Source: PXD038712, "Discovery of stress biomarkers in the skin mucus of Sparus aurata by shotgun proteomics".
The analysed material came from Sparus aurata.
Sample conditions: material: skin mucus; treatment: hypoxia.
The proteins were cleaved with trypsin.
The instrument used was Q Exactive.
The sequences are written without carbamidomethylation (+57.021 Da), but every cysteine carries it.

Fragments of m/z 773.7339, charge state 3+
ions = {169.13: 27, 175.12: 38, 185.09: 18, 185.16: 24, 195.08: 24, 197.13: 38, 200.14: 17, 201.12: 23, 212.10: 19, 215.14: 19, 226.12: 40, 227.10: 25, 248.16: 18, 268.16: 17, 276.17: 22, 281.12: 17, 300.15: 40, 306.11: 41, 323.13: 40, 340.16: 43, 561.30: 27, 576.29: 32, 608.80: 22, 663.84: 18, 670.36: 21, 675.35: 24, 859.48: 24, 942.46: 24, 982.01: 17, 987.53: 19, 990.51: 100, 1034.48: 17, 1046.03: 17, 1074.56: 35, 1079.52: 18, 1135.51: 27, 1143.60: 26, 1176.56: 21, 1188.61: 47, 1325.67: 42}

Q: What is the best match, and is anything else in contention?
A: NPQPELTTIHNSGAALVWSQR
P(correct): 99%
Could also be: none found

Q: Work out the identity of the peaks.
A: 175.12 [y1], 195.08 [b2-NH3], 197.13 [int(LT-H2O)], 212.10 [b2], 215.14 [int(LT)], 226.12 [int(PQ)], 227.10 [int(PE)], 323.13 [b3-NH3], 340.16 [b3], 576.29 [y4], 675.35 [y5], 859.48 [y7], 982.01 [y18-NH3 2+], 987.53 [y9], 990.51 [y18 2+], 1046.03 [y19-NH3 2+], 1074.56 [y10], 1188.61 [y11], 1325.67 [y12]

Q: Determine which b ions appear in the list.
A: b2 and b3.

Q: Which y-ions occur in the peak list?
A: y1, y4, y5, y7, y9, y10, y11, y12 and y18.

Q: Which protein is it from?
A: Jupiter microtubule associated homolog 1b (jpt1, A0A671XB28), residues 94 to 114.

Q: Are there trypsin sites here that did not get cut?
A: None present.